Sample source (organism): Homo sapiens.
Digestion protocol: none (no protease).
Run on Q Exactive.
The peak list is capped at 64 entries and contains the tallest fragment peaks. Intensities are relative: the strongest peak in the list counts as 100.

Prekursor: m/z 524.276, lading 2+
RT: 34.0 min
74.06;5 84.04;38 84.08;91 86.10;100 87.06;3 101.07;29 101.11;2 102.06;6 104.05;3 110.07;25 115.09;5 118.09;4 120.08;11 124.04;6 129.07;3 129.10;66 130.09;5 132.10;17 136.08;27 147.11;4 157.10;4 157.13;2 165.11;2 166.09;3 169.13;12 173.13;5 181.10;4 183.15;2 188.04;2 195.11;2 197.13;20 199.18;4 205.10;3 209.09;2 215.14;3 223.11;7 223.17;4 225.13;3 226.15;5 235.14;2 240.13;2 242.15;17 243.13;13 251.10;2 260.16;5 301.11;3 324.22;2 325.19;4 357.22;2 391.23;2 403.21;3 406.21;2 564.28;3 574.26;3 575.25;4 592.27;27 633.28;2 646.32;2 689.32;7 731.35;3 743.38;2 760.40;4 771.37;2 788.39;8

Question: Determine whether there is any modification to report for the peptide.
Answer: Modifications to report: none.

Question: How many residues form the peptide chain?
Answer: 9 residues in total.

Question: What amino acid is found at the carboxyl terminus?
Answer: Residue: leucine or isoleucine (L/I).

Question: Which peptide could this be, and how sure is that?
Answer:
1. KYNGEPVQI | 99%

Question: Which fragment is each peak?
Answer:
84.04: imm(E-H2O)
84.08: imm(K-NH3)
86.10: imm(L/I)
87.06: imm(N)
101.07: imm(Q)
101.11: a1
102.06: imm(E)
132.10: y1
136.08: imm(Y)
242.15: y2-H2O
243.13: y2-NH3
260.16: y2
301.11: int(NGE)
325.19: int(PVQ)
406.21: b3
564.28: a5
574.26: b5-H2O
575.25: b5-NH3
592.27: b5
689.32: b6
760.40: a7
771.37: b7-NH3
788.39: b7

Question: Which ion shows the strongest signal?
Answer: m/z: 86.10 | Ion: imm(L/I) | Description: the immonium ion of leucine or isoleucine